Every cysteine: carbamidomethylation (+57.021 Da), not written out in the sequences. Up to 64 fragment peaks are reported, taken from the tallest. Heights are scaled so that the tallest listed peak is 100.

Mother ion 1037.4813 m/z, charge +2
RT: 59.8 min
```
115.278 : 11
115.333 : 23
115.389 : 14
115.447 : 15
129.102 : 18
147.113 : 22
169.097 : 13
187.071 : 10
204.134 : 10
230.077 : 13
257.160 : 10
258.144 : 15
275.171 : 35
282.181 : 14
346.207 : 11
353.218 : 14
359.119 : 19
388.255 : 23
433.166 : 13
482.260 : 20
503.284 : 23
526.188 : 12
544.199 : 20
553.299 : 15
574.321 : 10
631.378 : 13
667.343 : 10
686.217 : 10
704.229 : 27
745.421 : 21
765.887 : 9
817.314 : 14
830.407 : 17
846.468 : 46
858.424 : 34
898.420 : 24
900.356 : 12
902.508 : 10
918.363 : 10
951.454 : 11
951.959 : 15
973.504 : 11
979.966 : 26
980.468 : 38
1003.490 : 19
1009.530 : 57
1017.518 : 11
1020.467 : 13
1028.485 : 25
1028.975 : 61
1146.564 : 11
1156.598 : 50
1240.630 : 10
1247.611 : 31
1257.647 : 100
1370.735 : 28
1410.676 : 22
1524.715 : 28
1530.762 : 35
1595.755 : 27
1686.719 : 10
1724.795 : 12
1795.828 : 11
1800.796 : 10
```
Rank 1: DGGEGQCLTFYTNKDLQK
ID confidence: uncertain
Not ruled out: DGGEGQCITFYTNKDLQK (uncertain)
Mass alone cannot separate the I and L versions.
Measured neutral mass: 2072.948 Da
Labelled peaks for the first candidate: [(147.11, "y1 +K"), (275.17, "y2 +Q"), (388.26, "y3 +L"), (503.28, "y4 +D"), (631.38, "y5 +K"), (745.42, "y6 +N"), (846.47, "y7 +T"), (1009.53, "y8 +Y"), (1156.60, "y9 +F"), (1257.65, "y10 +T"), (1370.74, "y11 +L"), (1530.76, "y12 +C"), (765.89, "y12++"), (858.42, "y14++ +GQ"), (951.45, "y16++ +GE"), (979.97, "y17++ +G"), (230.08, "b3 +DGG"), (359.12, "b4 +E"), (544.20, "b6 +GQ"), (704.23, "b7 +C"), (817.31, "b8 +L"), (918.36, "b9 +T"), (1686.72, "b15"), (129.10, "y1-H2O"), (257.16, "y2-H2O"), (258.14, "y2-NH3"), (1240.63, "y10-NH3"), (526.19, "b6-H2O"), (686.22, "b7-H2O"), (900.36, "b9-H2O"), (1028.98, "parent-NH3++"), (187.07, "internal GE"), (951.96, "y16++ isotope"), (980.47, "y17++ isotope")]

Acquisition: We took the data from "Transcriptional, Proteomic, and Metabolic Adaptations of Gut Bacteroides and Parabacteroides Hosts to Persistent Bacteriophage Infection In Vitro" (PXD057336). Proteolysis: trypsin. Mass spectrometer: Orbitrap Exploris 480. Fragmentation method: HCD.